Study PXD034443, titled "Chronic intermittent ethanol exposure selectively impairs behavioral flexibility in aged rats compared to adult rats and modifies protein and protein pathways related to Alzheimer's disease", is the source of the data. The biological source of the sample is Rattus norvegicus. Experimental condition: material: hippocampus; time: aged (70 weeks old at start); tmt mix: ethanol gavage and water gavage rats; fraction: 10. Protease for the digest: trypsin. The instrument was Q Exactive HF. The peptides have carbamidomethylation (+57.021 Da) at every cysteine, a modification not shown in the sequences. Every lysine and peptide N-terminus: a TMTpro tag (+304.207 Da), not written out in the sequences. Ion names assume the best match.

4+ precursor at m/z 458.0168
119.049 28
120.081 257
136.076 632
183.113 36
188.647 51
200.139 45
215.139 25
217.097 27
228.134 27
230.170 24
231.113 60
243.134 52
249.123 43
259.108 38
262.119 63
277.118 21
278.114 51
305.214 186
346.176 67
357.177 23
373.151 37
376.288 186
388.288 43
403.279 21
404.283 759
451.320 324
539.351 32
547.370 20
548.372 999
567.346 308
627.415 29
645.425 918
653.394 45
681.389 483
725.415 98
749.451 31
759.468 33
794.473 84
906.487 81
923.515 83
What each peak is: [(451.320, "y1"), (548.372, "y2"), (645.425, "y3"), (759.468, "y4"), (404.283, "b1"), (567.346, "b2"), (681.389, "b3"), (794.473, "b4"), (923.515, "b5"), (627.415, "y3-H2O"), (906.487, "b5-NH3"), (376.288, "a1"), (539.351, "a2"), (653.394, "a3"), (200.139, "internal-NI-CO"), (215.139, "internal-IE-CO"), (228.134, "internal-NI"), (243.134, "internal-IE"), (249.123, "internal-EF-CO"), (259.108, "internal-EF-H2O"), (262.119, "internal-FN"), (277.118, "internal-EF"), (278.114, "internal-YN"), (357.177, "internal-NIE"), (120.081, "imm F"), (136.076, "imm Y"), (305.214, "cleaved tag")]
Leading candidate: VYNIEFNPPK
Estimated probability: 0.99
Mods: only the fixed ones
Formula: C74[13C]14H135N15[15N]4O22
Mass error: +0.0 ppm
Explained intensity: 91%
Backbone bonds with an ion: 9 of 9
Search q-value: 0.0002
Protein match: GTP:AMP phosphotransferase AK3, mitochondrial (Ak3, P29411)
Position in protein: 137-146
Organism: Rattus norvegicus
Measured neutral mass: 1828.038 Da